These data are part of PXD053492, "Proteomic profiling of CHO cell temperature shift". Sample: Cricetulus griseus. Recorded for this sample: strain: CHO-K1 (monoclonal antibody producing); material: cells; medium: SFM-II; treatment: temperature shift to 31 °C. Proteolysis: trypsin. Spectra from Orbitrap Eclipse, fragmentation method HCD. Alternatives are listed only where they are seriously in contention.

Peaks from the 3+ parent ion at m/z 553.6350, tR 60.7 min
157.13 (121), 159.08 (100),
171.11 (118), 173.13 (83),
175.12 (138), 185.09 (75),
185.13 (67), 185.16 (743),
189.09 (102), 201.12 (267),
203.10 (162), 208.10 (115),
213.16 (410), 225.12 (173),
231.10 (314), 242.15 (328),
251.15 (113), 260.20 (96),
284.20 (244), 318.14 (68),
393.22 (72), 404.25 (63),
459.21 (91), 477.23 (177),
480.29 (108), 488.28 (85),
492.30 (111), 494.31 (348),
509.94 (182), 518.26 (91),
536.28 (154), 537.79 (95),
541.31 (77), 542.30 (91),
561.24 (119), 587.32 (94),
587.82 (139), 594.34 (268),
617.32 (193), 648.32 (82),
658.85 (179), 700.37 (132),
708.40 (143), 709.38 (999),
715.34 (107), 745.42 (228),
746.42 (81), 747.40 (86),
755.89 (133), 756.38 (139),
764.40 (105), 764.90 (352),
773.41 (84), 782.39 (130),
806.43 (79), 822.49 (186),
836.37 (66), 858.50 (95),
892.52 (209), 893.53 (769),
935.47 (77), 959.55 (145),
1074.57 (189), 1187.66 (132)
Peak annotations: 225.12 = b2-NH3, 242.15 = b2, 260.20 = y2, 459.21 = int TELD, 480.29 = y8^2+, 488.28 = y4, 537.79 = y9^2+, 594.34 = y10^2+, 617.32 = y5, 658.85 = y11^2+, 700.37 = y12-H2O^2+, 709.38 = y12^2+, 745.42 = y6, 764.40 = y13-H2O^2+, 764.90 = y13-NH3^2+, 773.41 = y13^2+, 858.50 = y7, 959.55 = y8, 1074.57 = y9, 1187.66 = y10
Proposed peptide: LQTELDTLKENNLK (confidence 0.99)
PTMs: none | Chemical formula: C71H123N19O26 | Precursor mass error: -3.3 ppm | Residues the ladder does not order: L13-K14